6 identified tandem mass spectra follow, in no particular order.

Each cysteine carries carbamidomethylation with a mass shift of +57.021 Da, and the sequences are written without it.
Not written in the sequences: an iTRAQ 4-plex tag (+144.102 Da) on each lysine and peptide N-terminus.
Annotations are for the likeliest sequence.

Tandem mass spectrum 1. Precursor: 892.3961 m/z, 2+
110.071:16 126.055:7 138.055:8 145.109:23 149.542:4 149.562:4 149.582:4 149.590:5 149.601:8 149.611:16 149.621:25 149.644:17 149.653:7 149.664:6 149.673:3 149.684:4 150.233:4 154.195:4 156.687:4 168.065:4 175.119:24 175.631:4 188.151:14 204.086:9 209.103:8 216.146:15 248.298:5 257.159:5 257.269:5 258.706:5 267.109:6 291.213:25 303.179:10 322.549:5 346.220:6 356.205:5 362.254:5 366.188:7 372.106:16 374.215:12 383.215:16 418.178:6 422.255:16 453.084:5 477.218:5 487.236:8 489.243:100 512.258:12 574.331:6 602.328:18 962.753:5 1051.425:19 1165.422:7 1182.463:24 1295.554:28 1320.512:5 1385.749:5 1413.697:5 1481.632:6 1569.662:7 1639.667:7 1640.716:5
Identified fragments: 175.119 [y1] | 383.215 [y3] | 512.258 [y4] | 1051.425 [y8] | 1182.463 [y9] | 1295.554 [y10] | 1481.632 [y12] | 216.146 [b1] | 303.179 [b2] | 374.215 [b3] | 489.243 [b4] | 602.328 [b5] | 366.188 [y3-NH3] | 356.205 [b3-H2O] | 188.151 [a1] | 346.220 [a3] | 574.331 [a5] | 209.103 [internal-HA] | 267.109 [internal-EH] | 110.071 [H immonium] | 145.109 [intact tag]
Proposed peptide: ASADLMSYCEEHAR (0.99)
Calculated mass: 1782.7787 Da
Protein: Guanine nucleotide-binding protein G(I)/G(S)/G(O) subunit gamma-12 (Gng12, Q9DAS9)
Observed mass: 1782.778 Da

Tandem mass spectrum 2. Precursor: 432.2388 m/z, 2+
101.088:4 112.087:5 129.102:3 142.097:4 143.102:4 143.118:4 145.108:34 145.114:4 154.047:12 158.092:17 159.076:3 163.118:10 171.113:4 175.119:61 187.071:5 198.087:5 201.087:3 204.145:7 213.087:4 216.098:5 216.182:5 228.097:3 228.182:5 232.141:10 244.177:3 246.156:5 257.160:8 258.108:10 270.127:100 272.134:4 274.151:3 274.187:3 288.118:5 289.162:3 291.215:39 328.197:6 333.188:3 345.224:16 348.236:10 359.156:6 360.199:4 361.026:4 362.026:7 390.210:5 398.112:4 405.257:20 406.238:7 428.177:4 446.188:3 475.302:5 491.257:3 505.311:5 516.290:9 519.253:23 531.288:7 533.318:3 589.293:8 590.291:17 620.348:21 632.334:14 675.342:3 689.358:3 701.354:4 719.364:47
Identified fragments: 175.119 [y1] | 274.187 [y2] | 345.224 [y3] | 531.288 [y5] | 632.334 [y6] | 232.141 [b1] | 333.188 [b2] | 390.210 [b3] | 519.253 [b4] | 590.291 [b5] | 689.358 [b6] | 158.092 [y1-NH3] | 257.160 [y2-NH3] | 328.197 [y3-NH3] | 204.145 [a1] | 491.257 [a4] | 258.108 [internal-GEA] | 288.118 [internal-TGE] | 359.156 [internal-TGEA] | 112.087 [R-NH3 immonium] | 145.108 [intact tag]
Proposed peptide: STGEAVR (0.98)
Calculated mass: 862.4630 Da
Protein: T-complex protein 1 subunit alpha (Tcp1, P11983)
Observed mass: 862.463 Da

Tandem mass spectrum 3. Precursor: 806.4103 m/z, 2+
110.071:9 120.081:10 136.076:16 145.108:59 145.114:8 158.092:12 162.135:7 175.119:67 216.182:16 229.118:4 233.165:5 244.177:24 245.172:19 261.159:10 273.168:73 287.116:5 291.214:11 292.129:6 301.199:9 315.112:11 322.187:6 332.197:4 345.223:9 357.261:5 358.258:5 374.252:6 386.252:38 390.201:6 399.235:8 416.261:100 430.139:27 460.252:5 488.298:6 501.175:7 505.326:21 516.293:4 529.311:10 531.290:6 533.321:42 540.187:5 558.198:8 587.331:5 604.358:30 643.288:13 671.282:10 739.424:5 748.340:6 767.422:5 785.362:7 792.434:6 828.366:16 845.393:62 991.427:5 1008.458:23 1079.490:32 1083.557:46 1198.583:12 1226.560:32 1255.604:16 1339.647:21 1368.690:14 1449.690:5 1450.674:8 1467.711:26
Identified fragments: 175.119 [y1] | 345.223 [y3] | 416.261 [y4] | 531.290 [y5] | 748.340 [y7] | 845.393 [y8] | 1008.458 [y9] | 1079.490 [y10] | 1226.560 [y11] | 1339.647 [y12] | 273.168 [b1] | 386.252 [b2] | 533.321 [b3] | 604.358 [b4] | 767.422 [b5] | 158.092 [y1-NH3] | 399.235 [y4-NH3] | 828.366 [y8-NH3] | 991.427 [y9-NH3] | 516.293 [b3-NH3] | 587.331 [b4-NH3] | 245.172 [a1] | 358.258 [a2] | 505.326 [a3] | 739.424 [a5] | 233.165 [internal-LF-CO] | 261.159 [internal-LF] | 315.112 [internal-PGC] | 332.197 [internal-LFA] | 430.139 [internal-PGCD] | 501.175 [internal-PGCDA] | 558.198 [internal-PGCDAG] | 120.081 [F immonium] | 136.076 [Y immonium] | 145.108 [intact tag]
Proposed peptide: QLFAYPGCDAGIR (0.99)
Calculated mass: 1610.7997 Da
Protein: Lipopolysaccharide-responsive and beige-like anchor protein (Lrba, Q9ESE1)
Observed mass: 1610.806 Da

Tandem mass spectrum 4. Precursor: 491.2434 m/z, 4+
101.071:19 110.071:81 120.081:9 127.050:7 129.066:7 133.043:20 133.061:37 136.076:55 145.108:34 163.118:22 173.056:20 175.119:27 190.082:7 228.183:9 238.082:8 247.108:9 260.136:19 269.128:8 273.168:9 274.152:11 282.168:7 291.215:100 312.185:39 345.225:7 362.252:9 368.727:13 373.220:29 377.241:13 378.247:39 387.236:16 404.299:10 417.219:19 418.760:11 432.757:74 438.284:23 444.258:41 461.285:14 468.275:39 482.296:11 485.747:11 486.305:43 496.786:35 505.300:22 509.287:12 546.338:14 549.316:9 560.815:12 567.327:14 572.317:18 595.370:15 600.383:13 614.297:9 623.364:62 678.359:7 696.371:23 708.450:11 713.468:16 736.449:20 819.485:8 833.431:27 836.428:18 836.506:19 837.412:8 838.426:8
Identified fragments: 291.215 [y1] | 438.284 [y2] | 567.327 [y3] | 696.371 [y4] | 833.431 [y5] | 417.219 [y5++] | 485.747 [y6++] | 614.297 [y9++] | 260.136 [b1] | 373.220 [b2] | 444.258 [b3] | 572.317 [b4] | 549.316 [y3-H2O] | 678.359 [y4-H2O] | 345.225 [a2] | 101.071 [Q immonium] | 110.071 [H immonium] | 120.081 [F immonium] | 136.076 [Y immonium] | 145.108 [intact tag]
Proposed peptide: DLAQYDAAHHEEFK (0.99)
Calculated mass: 1960.9523 Da
Protein: Nucleobindin-1 (Nucb1, Q02819)
Observed mass: 1960.944 Da

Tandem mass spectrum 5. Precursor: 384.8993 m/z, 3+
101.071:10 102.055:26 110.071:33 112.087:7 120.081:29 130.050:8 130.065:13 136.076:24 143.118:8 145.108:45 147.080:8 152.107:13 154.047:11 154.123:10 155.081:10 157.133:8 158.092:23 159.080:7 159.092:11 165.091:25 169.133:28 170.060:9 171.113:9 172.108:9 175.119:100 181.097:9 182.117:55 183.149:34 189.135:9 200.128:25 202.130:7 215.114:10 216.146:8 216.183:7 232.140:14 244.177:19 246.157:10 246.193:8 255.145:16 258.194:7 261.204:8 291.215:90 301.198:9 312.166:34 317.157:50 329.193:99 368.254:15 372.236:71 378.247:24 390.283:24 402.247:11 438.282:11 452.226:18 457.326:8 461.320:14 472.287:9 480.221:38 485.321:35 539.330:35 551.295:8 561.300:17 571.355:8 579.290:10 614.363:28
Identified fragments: 175.119 [y1] | 232.140 [y2] | 329.193 [y3] | 539.330 [y5] | 244.177 [b1] | 372.236 [b2] | 485.321 [b3] | 614.363 [b4] | 158.092 [y1-NH3] | 215.114 [y2-NH3] | 312.166 [y3-NH3] | 216.183 [a1] | 457.326 [a3] | 101.071 [Q immonium] | 102.055 [E immonium] | 112.087 [R-NH3 immonium] | 145.108 [intact tag]
Proposed peptide: VQLEPIPGR (0.99)
Calculated mass: 1151.6784 Da
Protein: Deoxyguanosine kinase, mitochondrial (Dguok, Q9QX60)
Observed mass: 1151.676 Da

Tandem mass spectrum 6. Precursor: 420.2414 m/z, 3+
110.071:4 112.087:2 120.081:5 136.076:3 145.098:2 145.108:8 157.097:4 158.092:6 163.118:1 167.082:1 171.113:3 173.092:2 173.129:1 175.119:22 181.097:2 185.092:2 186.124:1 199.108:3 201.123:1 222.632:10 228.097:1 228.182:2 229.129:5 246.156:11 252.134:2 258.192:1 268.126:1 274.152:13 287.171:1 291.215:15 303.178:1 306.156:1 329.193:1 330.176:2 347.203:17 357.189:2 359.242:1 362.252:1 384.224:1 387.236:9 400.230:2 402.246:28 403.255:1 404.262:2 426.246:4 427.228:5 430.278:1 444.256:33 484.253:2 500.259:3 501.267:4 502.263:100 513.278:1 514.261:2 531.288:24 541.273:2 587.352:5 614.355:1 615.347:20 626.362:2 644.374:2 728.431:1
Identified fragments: 175.119 [y1] | 246.156 [y2] | 347.203 [y3] | 444.256 [y4] | 222.632 [y4++] | 531.288 [y5] | 644.374 [y6] | 274.152 [b1] | 387.236 [b2] | 502.263 [b3] | 615.347 [b4] | 728.431 [b5] | 158.092 [y1-NH3] | 229.129 [y2-NH3] | 329.193 [y3-H2O] | 330.176 [y3-NH3] | 426.246 [y4-H2O] | 427.228 [y4-NH3] | 513.278 [y5-H2O] | 514.261 [y5-NH3] | 626.362 [y6-H2O] | 484.253 [b3-H2O] | 359.242 [a2] | 587.352 [a4] | 145.098 [internal-TA-CO] | 157.097 [internal-SP-CO] | 167.082 [internal-SP-H2O] | 171.113 [internal-PT-CO] | 173.092 [internal-TA] | 173.129 [internal-LS-CO] | 181.097 [internal-PT-H2O] | 185.092 [internal-SP] | 199.108 [internal-PT] | 201.123 [internal-LS] | 112.087 [R-NH3 immonium] | 145.108 [intact tag]
Proposed peptide: ELDLLSPTAR (0.99)
Calculated mass: 1257.7051 Da
Protein: Prominin-2 (Prom2, Q3UUY6)
Observed mass: 1257.702 Da

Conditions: Sample source (organism): Mus musculus. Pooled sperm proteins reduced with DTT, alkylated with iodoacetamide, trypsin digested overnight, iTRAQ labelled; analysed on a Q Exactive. Recorded for this sample: material: sperm; itraq mix: Cmtm4 knockout and wild type. For digestion, trypsin was used. Mass spectrometer: Q Exactive.